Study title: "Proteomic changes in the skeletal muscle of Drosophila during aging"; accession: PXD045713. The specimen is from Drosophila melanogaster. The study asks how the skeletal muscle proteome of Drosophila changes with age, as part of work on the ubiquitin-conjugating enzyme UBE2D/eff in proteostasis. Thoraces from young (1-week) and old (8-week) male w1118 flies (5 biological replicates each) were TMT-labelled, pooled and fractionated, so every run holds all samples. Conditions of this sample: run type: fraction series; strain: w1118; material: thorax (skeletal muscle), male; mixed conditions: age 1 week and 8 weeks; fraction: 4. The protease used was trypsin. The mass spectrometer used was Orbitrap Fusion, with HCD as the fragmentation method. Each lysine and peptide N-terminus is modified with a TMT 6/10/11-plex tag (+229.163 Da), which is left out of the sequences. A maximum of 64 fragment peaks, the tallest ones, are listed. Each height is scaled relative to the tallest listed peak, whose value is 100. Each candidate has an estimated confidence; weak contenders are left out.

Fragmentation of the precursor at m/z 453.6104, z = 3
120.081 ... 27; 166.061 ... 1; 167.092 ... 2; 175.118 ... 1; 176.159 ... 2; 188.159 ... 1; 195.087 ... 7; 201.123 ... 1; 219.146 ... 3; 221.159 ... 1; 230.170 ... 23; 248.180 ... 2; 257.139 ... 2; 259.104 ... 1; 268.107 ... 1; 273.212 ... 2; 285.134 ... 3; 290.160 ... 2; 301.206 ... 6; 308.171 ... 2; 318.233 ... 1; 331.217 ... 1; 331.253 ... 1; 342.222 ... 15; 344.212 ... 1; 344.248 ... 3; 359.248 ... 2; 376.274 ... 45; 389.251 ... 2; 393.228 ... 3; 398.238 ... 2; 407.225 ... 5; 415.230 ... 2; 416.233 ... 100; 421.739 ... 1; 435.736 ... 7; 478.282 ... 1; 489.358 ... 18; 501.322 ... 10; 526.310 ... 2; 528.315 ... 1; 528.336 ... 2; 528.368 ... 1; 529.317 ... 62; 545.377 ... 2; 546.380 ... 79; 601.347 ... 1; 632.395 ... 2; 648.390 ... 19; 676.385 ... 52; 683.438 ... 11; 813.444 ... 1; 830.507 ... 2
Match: ADIFHGIK (secure, 99%)
Mods: only the fixed ones; Theoretical neutral mass: 1357.8124 Da; Error: -2.2 ppm; Intensity explained: 91%; Protein match: RT03039p (Sfp65A, B4ZJA2); Species: Drosophila melanogaster; Measured neutral mass: 1357.809 Da; Order not fixed by the main ion series: none
Annotation:
120.081 ... 27 = imm. F; 166.061 ... 1 = ?; 167.092 ... 2 = internal-HG-CO; 175.118 ... 1 = ?; 176.159 ... 2 = ?; 188.159 ... 1 = ?; 195.087 ... 7 = internal-HG; 201.123 ... 1 = ?; 219.146 ... 3 = ?; 221.159 ... 1 = ?; 230.170 ... 23 = intact tag; 248.180 ... 2 = ?; 257.139 ... 2 = internal-FH-CO; 259.104 ... 1 = ?; 268.107 ... 1 = ?; 273.212 ... 2 = a1; 285.134 ... 3 = internal-FH; 290.160 ... 2 = ?; 301.206 ... 6 = b1; 308.171 ... 2 = internal-HGI; 318.233 ... 1 = ?; 331.217 ... 1 = ?; 331.253 ... 1 = ?; 342.222 ... 15 = y4 2+; 344.212 ... 1 = ?; 344.248 ... 3 = ?; 359.248 ... 2 = y1-NH3; 376.274 ... 45 = y1; 389.251 ... 2 = ?; 393.228 ... 3 = ?; 398.238 ... 2 = ?; 407.225 ... 5 = b5 2+; 415.230 ... 2 = ?; 416.233 ... 100 = b2; 421.739 ... 1 = ?; 435.736 ... 7 = b6 2+; 478.282 ... 1 = ?; 489.358 ... 18 = y2; 501.322 ... 10 = a3; 526.310 ... 2 = ?; 528.315 ... 1 = ?; 528.336 ... 2 = ?; 528.368 ... 1 = y3-H2O; 529.317 ... 62 = b3; 545.377 ... 2 = ?; 546.380 ... 79 = y3; 601.347 ... 1 = ?; 632.395 ... 2 = ?; 648.390 ... 19 = a4; 676.385 ... 52 = b4; 683.438 ... 11 = y4; 813.444 ... 1 = b5; 830.507 ... 2 = y5